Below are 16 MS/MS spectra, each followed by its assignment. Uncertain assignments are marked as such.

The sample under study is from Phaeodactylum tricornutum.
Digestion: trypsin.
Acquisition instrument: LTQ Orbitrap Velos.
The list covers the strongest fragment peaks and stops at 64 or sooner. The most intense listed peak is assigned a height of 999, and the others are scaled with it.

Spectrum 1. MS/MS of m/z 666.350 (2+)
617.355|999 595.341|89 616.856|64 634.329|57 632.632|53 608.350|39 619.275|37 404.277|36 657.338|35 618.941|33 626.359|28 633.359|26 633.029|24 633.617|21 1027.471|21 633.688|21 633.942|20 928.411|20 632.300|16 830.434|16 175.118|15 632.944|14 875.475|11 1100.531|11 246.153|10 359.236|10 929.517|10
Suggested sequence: [iTRAQ8plex]-VATETS[Phospho]IAR
Estimated probability: 45%
Alternative assignments: [iTRAQ8plex]-VATET[Phospho]SIAR 25%; [iTRAQ8plex]-VAT[Phospho]ETSIAR 20%
Positional isomers that this scan does not fully resolve.
Neutral mass: 1330.685 Da
Annotation (first sequence): 175.118 is y1; 246.153 is y2; 359.236 is y3; 404.277 is b1; 617.355 is precursor-98^2; 657.338 is precursor-18^2; 830.434 is y8-98; 875.475 is b6-98; 928.411 is y8

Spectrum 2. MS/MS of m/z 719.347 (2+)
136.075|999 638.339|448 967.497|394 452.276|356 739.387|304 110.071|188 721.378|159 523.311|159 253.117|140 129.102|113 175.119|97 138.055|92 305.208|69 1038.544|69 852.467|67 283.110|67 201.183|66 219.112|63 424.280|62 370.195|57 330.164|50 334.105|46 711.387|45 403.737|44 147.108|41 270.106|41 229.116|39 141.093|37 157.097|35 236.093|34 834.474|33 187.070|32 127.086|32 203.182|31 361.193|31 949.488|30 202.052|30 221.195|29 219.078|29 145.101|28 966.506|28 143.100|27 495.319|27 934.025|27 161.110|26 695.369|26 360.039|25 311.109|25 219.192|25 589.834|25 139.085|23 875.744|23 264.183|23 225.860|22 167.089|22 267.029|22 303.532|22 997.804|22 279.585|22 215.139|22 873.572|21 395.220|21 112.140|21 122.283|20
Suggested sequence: [iTRAQ8plex]-FADTIDAM[Oxidation]YA
Estimated probability: 99%
Alternative assignments: none close
Elemental formula: C57[13C]7H96N13[15N]O21S | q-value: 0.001 | Neutral mass: 1436.679 Da
Annotation: 136.075 is imm(Y); 187.070 is int(AD); 215.139 is int(TI); 219.078 is int(AM[Oxidation]); 229.116 is int(ID); 253.117 is y2; 305.208 is cleaved tag; 330.164 is int(DTI); 334.105 is int(DAM[Oxidation]); 424.280 is a1; 452.276 is b1; 495.319 is a2; 523.311 is b2; 638.339 is b3; 711.387 is a4; 721.378 is b4-18; 739.387 is b4; 852.467 is b5; 949.488 is b6-18; 967.497 is b6; 1038.544 is b7

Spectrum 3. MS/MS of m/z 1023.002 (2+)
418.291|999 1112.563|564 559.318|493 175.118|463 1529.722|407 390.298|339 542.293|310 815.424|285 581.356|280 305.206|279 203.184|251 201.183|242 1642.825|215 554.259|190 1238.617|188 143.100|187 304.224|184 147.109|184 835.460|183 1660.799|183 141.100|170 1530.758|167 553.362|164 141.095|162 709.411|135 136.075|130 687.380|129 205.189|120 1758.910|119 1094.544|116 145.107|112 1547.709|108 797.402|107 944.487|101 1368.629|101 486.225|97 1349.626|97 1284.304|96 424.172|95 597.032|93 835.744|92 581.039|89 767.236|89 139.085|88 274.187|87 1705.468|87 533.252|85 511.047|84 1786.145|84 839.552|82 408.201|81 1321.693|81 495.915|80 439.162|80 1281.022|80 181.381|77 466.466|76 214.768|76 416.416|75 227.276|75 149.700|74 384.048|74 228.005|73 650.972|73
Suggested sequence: [iTRAQ8plex]-LYQGS[Phospho]PAEQQPSTVR
Estimated probability: 99%
Alternative assignments: none close
Elemental formula: C78[13C]7H138N24[15N]O31P | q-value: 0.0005 | Neutral mass: 2043.989 Da
Annotation: 136.075 is imm(Y); 175.118 is y1; 274.187 is y2; 390.298 is a1; 418.291 is b1; 542.293 is y5-17; 553.362 is a2; 559.318 is y5; 581.356 is b2; 687.380 is y6; 709.411 is b3; 815.424 is y7; 835.460 is b5-98; 944.487 is y8; 1094.544 is y10-18; 1112.563 is y10; 1238.617 is y12-98; 1529.722 is y14-98

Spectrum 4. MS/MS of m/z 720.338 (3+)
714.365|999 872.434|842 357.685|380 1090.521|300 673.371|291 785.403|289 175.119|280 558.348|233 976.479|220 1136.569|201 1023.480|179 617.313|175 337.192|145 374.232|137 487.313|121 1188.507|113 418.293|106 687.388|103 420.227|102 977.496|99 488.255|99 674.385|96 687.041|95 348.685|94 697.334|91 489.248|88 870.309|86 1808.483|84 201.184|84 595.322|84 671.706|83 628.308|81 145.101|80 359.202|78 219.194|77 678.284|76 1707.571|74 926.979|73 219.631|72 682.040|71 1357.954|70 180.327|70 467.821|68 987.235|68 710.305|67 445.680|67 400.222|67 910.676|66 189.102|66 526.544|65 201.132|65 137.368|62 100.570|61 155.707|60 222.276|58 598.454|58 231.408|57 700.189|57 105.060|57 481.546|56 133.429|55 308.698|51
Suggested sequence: [iTRAQ8plex]-S[Phospho]LADSTDNVSAPGTFHR
Estimated probability: 99%
Alternative assignments: none close
Elemental formula: C81[13C]7H140N26[15N]O34P | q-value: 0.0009 | Neutral mass: 2157.992 Da
Annotation: 175.119 is y1; 348.685 is y6-18^2; 357.685 is y6^2; 487.313 is b2-98; 558.348 is b3-98; 617.313 is y5; 697.334 is y6-17; 714.365 is y6; 785.403 is y7; 872.434 is y8; 976.479 is b7-98; 1090.521 is b8-98; 1188.507 is b8

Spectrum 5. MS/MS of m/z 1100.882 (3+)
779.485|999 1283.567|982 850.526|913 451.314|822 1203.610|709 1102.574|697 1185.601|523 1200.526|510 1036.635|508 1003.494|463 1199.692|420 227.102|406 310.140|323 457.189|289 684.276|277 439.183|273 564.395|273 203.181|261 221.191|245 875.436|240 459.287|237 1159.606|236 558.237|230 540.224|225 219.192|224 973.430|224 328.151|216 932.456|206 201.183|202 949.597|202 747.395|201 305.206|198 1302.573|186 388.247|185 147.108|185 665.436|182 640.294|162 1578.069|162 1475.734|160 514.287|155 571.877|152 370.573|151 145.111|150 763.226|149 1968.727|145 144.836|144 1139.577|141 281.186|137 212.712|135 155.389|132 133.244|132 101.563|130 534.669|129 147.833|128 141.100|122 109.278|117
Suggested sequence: [iTRAQ8plex]-T[Phospho]ATADEGAVTPETETGSVYSVAGGTIK[iTRAQ8plex]
Estimated probability: 95%
Alternative assignments: none close
Elemental formula: C124[13C]14H227N34[15N]2O54P | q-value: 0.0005 | Neutral mass: 3299.624 Da
Annotation: 227.102 is int(PE); 310.140 is int(TPE-18); 328.151 is int(TPE); 451.314 is y1; 457.189 is int(PETE); 459.287 is b2-98; 558.237 is int(PETET); 564.395 is y2; 640.294 is b3-18; 779.485 is y5; 850.526 is y6; 875.436 is b6-98; 932.456 is b7-98; 949.597 is y7; 973.430 is b6; 1003.494 is b8-98; 1036.635 is y8; 1102.574 is b9-98; 1199.692 is y9; 1200.526 is b9; 1203.610 is b10-98; 1283.567 is b10-18

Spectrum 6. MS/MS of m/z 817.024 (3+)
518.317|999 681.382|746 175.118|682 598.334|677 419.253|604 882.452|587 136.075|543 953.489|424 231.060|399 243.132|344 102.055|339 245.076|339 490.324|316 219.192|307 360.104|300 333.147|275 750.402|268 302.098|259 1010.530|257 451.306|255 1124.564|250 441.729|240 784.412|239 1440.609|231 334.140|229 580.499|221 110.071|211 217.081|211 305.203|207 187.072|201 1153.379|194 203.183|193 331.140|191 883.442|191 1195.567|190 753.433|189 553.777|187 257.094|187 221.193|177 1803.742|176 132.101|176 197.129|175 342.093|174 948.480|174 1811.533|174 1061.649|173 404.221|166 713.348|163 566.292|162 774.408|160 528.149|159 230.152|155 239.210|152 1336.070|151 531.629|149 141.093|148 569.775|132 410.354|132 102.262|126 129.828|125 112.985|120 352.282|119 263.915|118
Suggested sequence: [iTRAQ8plex]-NVYSGGAGGGAEDDADFADDEL
Estimated probability: 90%
Alternative assignments: none close
Elemental formula: C95[13C]7H149N26[15N]O43 | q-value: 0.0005 | Neutral mass: 2448.050 Da
Annotation: 102.055 is imm(E); 132.101 is y1; 136.075 is imm(Y); 243.132 is y2-18; 302.098 is int(DDA); 334.140 is int(ADF); 342.093 is int(EDD-18); 360.104 is int(EDD); 419.253 is b1; 490.324 is a2; 518.317 is b2; 681.382 is b3; 750.402 is b4-18; 882.452 is b6; 953.489 is b7; 1010.530 is b8; 1124.564 is b10

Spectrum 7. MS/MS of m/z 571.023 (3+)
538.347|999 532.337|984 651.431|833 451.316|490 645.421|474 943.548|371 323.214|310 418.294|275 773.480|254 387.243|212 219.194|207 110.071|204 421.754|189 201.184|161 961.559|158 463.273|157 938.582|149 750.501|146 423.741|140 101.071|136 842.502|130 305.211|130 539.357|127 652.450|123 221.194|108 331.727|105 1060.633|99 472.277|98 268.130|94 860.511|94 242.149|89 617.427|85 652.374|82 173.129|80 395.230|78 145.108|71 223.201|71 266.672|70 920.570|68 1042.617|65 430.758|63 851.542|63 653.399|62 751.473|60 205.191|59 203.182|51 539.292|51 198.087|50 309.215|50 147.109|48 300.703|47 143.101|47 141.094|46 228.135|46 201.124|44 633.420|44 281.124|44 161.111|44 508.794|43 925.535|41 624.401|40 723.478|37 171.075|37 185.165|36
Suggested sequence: [iTRAQ8plex]-LNIQSTVLSK[iTRAQ8plex]
Estimated probability: 99%
Alternative assignments: none close
Elemental formula: C62[13C]14H135N19[15N]2O22 | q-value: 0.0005 | Neutral mass: 1710.047 Da
Annotation: 101.071 is imm(Q); 173.129 is int(TV-28); 201.124 is int(TV); 228.135 is int(NI); 242.149 is int(IQ); 305.211 is cleaved tag; 418.294 is b1; 451.316 is y1; 532.337 is b2; 538.347 is y2; 617.427 is a3; 633.420 is y3-18; 645.421 is b3; 651.431 is y3; 750.501 is y4; 773.480 is b4; 842.502 is b5-18; 851.542 is y5; 860.511 is b5; 920.570 is y6-18; 938.582 is y6; 943.548 is b6-18; 961.559 is b6; 1042.617 is b7-18; 1060.633 is b7

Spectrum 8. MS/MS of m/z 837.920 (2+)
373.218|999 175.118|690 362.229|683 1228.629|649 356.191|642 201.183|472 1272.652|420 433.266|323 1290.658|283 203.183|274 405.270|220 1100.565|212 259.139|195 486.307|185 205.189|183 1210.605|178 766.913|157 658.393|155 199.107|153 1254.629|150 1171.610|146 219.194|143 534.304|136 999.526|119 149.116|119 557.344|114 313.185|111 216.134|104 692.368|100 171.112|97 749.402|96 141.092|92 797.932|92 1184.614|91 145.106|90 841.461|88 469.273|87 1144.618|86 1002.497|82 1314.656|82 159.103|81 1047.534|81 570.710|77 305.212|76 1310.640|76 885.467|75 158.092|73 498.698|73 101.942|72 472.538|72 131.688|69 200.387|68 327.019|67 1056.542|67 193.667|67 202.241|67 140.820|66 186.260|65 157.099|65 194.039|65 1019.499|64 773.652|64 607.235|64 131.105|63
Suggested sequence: [iTRAQ8plex]-GATGTGTS[Phospho]TAIPTR
Estimated probability: 70%
Alternative assignments: [iTRAQ8plex]-GATGTGT[Phospho]STAIPTR 15%; [iTRAQ8plex]-GATGT[Phospho]GTSTAIPTR 5%
Positional isomers that this scan does not fully resolve.
Neutral mass: 1673.825 Da
Annotation (first sequence): 158.092 is y1-17; 171.112 is int(PT-28); 175.118 is y1; 199.107 is int(PT); 259.139 is y2-17; 305.212 is cleaved tag; 356.191 is y3-17; 362.229 is b1; 373.218 is y3; 405.270 is a2; 433.266 is b2; 469.273 is y4-17; 486.307 is y4; 557.344 is y5; 658.393 is y6; 749.402 is b6; 885.467 is y9-98; 1144.618 is y12-98

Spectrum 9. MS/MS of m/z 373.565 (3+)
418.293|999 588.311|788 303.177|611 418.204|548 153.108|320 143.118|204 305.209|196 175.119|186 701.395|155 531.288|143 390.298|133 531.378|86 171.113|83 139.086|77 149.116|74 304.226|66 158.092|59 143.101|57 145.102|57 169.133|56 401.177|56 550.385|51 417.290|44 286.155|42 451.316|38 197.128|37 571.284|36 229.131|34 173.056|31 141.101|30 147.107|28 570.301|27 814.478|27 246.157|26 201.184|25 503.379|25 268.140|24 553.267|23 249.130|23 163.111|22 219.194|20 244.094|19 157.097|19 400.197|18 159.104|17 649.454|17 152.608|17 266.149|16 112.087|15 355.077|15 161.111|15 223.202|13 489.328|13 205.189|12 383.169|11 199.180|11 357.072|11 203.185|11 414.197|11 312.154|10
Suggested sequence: [iTRAQ8plex]-LLGLDGAR
Estimated probability: 99%
Alternative assignments: none close
Elemental formula: C42[13C]7H87N14[15N]O14 | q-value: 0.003 | Neutral mass: 1117.673 Da
Annotation: 112.087 is imm(R-17); 143.118 is int(LG-28); 158.092 is y1-17; 171.113 is int(LG); 173.056 is int(DG); 175.119 is y1; 229.131 is y2-17; 244.094 is int(DGA); 246.157 is y2; 266.149 is y5^2; 286.155 is y3-17; 303.177 is y3; 390.298 is a1; 400.197 is y4-18; 401.177 is y4-17; 418.204 is y4; 418.293 is b1; 503.379 is a2; 531.288 is y5; 531.378 is b2; 570.301 is y6-18; 571.284 is y6-17; 588.311 is y6; 701.395 is y7

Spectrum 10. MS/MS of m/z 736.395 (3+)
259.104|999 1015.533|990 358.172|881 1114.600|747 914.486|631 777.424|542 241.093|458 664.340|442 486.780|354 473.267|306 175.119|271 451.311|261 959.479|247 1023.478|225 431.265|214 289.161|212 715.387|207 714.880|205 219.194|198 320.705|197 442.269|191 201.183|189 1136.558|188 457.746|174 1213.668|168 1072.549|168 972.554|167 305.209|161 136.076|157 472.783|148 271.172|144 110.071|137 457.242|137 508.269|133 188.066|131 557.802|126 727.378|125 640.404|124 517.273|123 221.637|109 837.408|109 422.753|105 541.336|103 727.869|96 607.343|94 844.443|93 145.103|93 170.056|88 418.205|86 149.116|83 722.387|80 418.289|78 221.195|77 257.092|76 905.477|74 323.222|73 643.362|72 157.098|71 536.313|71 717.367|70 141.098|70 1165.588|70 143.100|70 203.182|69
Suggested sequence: [iTRAQ8plex]-HVVFGQVLDADSM[Oxidation]LTVR
Estimated probability: 99%
Alternative assignments: none close
Elemental formula: C90[13C]7H159N26[15N]O29S | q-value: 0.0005 | Neutral mass: 2206.163 Da
Annotation: 110.071 is imm(H); 175.119 is y1; 221.637 is b1^2; 271.172 is b2^2; 305.209 is cleaved tag; 320.705 is b3^2; 422.753 is b5^2; 442.269 is b1; 486.780 is b6^2; 536.313 is b7^2; 541.336 is b2; 640.404 is b3; 722.387 is y6; 837.408 is y7; 844.443 is y8-64; 959.479 is y9-64; 972.554 is b6; 1023.478 is y9; 1136.558 is y10

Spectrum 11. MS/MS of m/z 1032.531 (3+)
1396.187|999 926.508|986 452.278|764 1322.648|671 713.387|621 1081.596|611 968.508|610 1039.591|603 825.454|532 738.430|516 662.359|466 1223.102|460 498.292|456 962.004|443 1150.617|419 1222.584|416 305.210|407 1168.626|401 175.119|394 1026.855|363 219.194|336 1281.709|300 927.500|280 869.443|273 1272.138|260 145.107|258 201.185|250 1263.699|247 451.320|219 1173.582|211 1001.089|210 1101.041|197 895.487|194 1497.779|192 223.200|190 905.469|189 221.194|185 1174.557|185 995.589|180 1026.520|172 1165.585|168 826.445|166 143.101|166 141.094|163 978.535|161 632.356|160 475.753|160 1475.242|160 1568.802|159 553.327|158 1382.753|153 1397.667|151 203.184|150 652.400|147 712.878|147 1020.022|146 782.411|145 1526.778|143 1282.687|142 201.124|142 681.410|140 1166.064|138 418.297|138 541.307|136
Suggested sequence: [iTRAQ8plex]-FTVNEYDIAAATGDNVDRFYLGAIR
Estimated probability: 90%
Alternative assignments: none close
Elemental formula: C132[13C]7H211N36[15N]O43 | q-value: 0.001 | Neutral mass: 3094.571 Da
Annotation: 175.119 is y1; 305.210 is cleaved tag; 452.278 is b1; 498.292 is y8^2; 553.327 is b2; 652.400 is b3; 662.359 is y11^2; 895.487 is b5; 905.469 is y17^2; 962.004 is y18^2; 978.535 is y8-17; 995.589 is y8; 1026.520 is precursor-18^3; 1026.855 is precursor-17^3; 1101.041 is y20^2; 1165.585 is y21^2; 1173.582 is b7; 1222.584 is y22^2; 1272.138 is y23^2; 1322.648 is y24^2; 1396.187 is b23-17^2

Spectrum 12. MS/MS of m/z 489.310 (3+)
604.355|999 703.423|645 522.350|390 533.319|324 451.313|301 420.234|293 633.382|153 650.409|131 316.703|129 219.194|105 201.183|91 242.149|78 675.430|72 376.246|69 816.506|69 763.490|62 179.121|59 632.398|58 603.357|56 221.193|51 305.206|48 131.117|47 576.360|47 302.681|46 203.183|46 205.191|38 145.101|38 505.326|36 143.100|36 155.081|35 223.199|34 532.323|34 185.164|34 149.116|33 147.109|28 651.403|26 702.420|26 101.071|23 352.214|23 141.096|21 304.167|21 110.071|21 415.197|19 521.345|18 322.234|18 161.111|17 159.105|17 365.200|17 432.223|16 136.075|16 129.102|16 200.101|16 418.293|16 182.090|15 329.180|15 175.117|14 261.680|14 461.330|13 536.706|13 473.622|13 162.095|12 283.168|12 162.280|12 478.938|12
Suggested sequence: [iTRAQ8plex]-DIAVIQAK[iTRAQ8plex]
Estimated probability: 99%
Alternative assignments: none close
Elemental formula: C52[13C]14H116N16[15N]2O18 | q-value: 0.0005 | Neutral mass: 1464.908 Da
Annotation: 101.071 is imm(Q); 200.101 is int(QA); 242.149 is int(IQ); 261.680 is y2^2; 420.234 is b1; 451.313 is y1; 505.326 is a2; 522.350 is y2; 533.319 is b2; 576.360 is a3; 604.355 is b3; 632.398 is y3-18; 633.382 is y3-17; 650.409 is y3; 675.430 is a4; 703.423 is b4; 763.490 is y4; 816.506 is b5

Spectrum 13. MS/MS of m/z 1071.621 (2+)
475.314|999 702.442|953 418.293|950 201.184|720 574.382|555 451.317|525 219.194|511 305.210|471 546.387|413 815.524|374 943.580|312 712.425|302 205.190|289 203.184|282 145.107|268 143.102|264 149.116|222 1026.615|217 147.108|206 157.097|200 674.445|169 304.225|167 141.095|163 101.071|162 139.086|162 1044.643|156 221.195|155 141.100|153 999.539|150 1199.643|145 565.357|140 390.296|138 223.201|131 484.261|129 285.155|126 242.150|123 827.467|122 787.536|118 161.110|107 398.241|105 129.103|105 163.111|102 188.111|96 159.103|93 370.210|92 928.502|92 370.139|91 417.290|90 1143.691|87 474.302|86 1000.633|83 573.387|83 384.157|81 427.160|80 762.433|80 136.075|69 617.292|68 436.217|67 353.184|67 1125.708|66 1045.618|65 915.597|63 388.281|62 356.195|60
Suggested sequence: [iTRAQ8plex]-LGVQLQTVATDFNK[iTRAQ8plex]
Estimated probability: 99%
Alternative assignments: none close
Elemental formula: C82[13C]14H160N24[15N]2O28 | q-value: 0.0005 | Neutral mass: 2141.227 Da
Annotation: 101.071 is imm(Q); 129.103 is int(GV-28); 157.097 is int(GV); 242.150 is int(QL); 285.155 is int(GVQ); 305.210 is cleaved tag; 390.296 is a1; 418.293 is b1; 451.317 is y1; 475.314 is b2; 546.387 is a3; 565.357 is y2; 574.382 is b3; 674.445 is a4; 702.442 is b4; 712.425 is y3; 815.524 is b5; 928.502 is y5; 943.580 is b6; 999.539 is y6; 1026.615 is b7-18; 1044.643 is b7; 1143.691 is b8; 1199.643 is y8

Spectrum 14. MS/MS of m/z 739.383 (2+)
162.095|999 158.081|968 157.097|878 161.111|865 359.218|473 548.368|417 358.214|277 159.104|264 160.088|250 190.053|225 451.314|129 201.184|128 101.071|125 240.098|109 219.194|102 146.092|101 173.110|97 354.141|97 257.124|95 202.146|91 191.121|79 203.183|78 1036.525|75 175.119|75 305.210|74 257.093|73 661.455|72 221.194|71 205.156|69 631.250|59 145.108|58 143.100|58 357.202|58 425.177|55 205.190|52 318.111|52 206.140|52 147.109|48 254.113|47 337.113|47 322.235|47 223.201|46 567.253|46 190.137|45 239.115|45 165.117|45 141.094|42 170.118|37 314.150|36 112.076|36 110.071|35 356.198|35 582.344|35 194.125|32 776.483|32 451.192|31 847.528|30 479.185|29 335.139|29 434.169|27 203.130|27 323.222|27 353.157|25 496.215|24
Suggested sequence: [Acetyl]-M[Oxidation]QQNAADLPK[iTRAQ8plex]
Estimated probability: 90%
Alternative assignments: none close
Elemental formula: C55[13C]7H104N17[15N]O21S | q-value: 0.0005 | Neutral mass: 1476.751 Da
Annotation: 101.071 is imm(Q); 190.053 is b1; 254.113 is b2-64; 305.210 is cleaved tag; 318.111 is b2; 451.314 is y1; 496.215 is b4-64; 548.368 is y2; 567.253 is b5-64; 631.250 is b5; 661.455 is y3; 776.483 is y4; 847.528 is y5

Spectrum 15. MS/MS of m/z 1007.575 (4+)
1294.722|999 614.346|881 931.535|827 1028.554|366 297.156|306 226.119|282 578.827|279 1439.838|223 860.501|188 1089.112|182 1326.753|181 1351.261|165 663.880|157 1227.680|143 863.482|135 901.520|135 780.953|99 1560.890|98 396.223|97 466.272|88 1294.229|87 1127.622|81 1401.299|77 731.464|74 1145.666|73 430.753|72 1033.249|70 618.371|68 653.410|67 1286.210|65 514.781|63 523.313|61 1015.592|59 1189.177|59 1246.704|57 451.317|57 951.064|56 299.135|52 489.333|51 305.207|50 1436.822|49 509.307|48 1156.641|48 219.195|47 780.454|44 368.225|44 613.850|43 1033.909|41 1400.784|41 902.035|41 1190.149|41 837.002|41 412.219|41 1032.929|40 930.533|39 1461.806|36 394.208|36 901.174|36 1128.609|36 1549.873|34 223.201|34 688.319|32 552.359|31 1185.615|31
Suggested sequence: [iTRAQ8plex]-AIEIEAPQAVLPNSIFEVEIK[iTRAQ8plex]VPYDTTK[iTRAQ8plex]
Estimated probability: 99%
Alternative assignments: none close
Elemental formula: C164[13C]21H300N41[15N]3O54 | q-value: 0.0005 | Neutral mass: 4026.271 Da
Annotation: 226.119 is int(PQ); 297.156 is int(APQ); 299.135 is int(PNS); 396.223 is int(PQAV); 412.219 is int(LPNS); 451.317 is y1; 489.333 is b2; 509.307 is int(PQAVL); 514.781 is y6^2; 552.359 is y2; 618.371 is b3; 653.410 is y3; 731.464 is b4; 780.454 is y8^2; 837.002 is y9^2; 860.501 is b5; 863.482 is y17^3; 901.174 is y18^3; 901.520 is y10^2; 931.535 is b6; 951.064 is y11^2; 1015.592 is y12^2; 1028.554 is y6; 1032.929 is y22^3; 1089.112 is y13^2; 1127.622 is y7; 1145.666 is y14^2; 1156.641 is b8; 1189.177 is y15^2; 1227.680 is b9; 1286.210 is y17-17^2; 1294.722 is y17^2; 1326.753 is b10; 1351.261 is y18^2; 1400.784 is y19^2; 1439.838 is b11

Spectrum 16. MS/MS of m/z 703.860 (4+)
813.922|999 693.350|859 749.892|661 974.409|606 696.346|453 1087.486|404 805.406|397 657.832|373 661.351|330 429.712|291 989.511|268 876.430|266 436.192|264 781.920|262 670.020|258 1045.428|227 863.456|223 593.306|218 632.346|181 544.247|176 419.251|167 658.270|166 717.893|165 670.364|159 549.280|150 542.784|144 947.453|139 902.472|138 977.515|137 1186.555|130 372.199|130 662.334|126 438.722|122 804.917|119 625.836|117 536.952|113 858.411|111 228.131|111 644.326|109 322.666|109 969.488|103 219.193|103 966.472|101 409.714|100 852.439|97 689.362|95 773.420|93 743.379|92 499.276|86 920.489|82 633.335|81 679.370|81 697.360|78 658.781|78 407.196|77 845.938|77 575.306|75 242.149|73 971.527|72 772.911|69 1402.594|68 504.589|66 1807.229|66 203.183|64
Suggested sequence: [iTRAQ8plex]-NS[Phospho]SSVDLVQLAETSK[iTRAQ8plex]ENM[Oxidation]R
Estimated probability: 40%
Alternative assignments: [iTRAQ8plex]-NSS[Phospho]SVDLVQLAETSK[iTRAQ8plex]ENM[Oxidation]R 40%; [iTRAQ8plex]-NSSS[Phospho]VDLVQLAETSK[iTRAQ8plex]ENM[Oxidation]R 10%
Positional isomers that this scan does not fully resolve.
Neutral mass: 2811.411 Da
Annotation (first sequence): 228.131 is int(VQ); 242.149 is int(QL); 372.199 is y3-64; 419.251 is b1; 436.192 is y3; 499.276 is y5^2; 542.784 is y6^2; 575.306 is b3-98; 593.306 is y7^2; 625.836 is y8-64^2; 657.832 is y8^2; 661.351 is y9-64^2; 662.334 is b4-98; 679.370 is precursor-98^4; 693.350 is y9^2; 717.893 is y10-64^2; 749.892 is y10^2; 781.920 is y11-64^2; 804.917 is y11-18^2; 805.406 is y11-17^2; 813.922 is y11^2; 863.456 is y12^2; 876.430 is b6-98; 974.409 is b6; 977.515 is y14^2; 989.511 is b7-98; 1087.486 is b7; 1186.555 is b8